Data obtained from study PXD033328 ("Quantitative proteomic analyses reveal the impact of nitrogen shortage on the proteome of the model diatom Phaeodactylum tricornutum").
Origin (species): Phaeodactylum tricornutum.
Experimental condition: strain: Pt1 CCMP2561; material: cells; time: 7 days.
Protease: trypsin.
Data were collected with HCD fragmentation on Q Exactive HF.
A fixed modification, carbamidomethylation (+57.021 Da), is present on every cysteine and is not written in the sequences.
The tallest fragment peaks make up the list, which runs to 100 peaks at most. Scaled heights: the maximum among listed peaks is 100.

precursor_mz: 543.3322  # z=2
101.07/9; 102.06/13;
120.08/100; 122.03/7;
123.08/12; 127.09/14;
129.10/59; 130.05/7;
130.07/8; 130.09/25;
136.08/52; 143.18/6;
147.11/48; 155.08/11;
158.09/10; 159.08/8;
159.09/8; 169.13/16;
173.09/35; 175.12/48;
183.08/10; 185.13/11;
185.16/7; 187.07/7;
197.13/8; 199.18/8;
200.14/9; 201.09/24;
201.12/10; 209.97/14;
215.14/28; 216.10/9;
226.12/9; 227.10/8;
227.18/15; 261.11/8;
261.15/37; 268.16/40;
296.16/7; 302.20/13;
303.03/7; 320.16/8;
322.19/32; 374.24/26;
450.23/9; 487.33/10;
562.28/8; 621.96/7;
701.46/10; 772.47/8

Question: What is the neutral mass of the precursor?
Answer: It comes to 1084.650 Da, via (m/z − 1.00728) × 2.

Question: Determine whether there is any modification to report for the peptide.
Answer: No, none to report.

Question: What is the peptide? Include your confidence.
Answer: EALATLILNK
Probability: 99%

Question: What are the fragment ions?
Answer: 147.11: y1; 261.15: y2; 374.24: y3; 487.33: y4; 701.46: y6; 201.09: b2; 129.10: y1-H2O; 130.09: y1-NH3; 183.08: b2-H2O; 296.16: b3-H2O; 102.06: a1; 173.09: a2

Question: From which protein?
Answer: Chaperonin GroEL, chloroplastic (groEL, A0T0H6), residues 257 to 266.

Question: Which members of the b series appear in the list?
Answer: b2.